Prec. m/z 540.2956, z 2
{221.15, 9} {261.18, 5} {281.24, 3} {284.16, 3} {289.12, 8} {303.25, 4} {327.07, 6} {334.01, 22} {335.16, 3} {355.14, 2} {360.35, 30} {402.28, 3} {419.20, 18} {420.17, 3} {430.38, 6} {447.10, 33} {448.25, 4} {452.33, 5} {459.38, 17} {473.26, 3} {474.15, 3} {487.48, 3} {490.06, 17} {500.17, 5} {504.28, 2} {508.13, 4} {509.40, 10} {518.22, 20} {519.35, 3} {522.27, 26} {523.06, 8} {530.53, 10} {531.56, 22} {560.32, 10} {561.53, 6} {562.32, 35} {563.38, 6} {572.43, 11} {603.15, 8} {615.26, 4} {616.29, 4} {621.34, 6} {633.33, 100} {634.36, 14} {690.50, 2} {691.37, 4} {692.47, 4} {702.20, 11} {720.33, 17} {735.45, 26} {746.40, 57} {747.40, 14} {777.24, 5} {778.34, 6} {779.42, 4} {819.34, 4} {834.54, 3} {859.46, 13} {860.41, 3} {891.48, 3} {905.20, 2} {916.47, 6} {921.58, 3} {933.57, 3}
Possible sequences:
1. GTSVYLVGQR (0.99)
Formula: C47H78N14O15 | Calculated monoisotopic mass: 1078.5771 Da | Intensity explained: 20% | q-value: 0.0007
Peak identities: 360.35 [y(3)] | 735.45 [y(6)] | 531.56 [precursor-18^2+] | 459.38 [y(4)] | 720.33 [b(7)] | 572.43 [y(5)] | 621.34 [b(6)] | 303.25 [y(2)] | 834.54 [y(7)] | 921.58 [y(8)]

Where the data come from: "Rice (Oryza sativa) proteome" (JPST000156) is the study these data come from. Material from Oryza sativa was analysed. The sample: material: undifferentiated cultured cells; extract: tryptic digest. Peptides were generated by digestion with trypsin. Data were collected on LTQ Orbitrap. Fragment masses are of low resolution, good to about 0.5 m/z.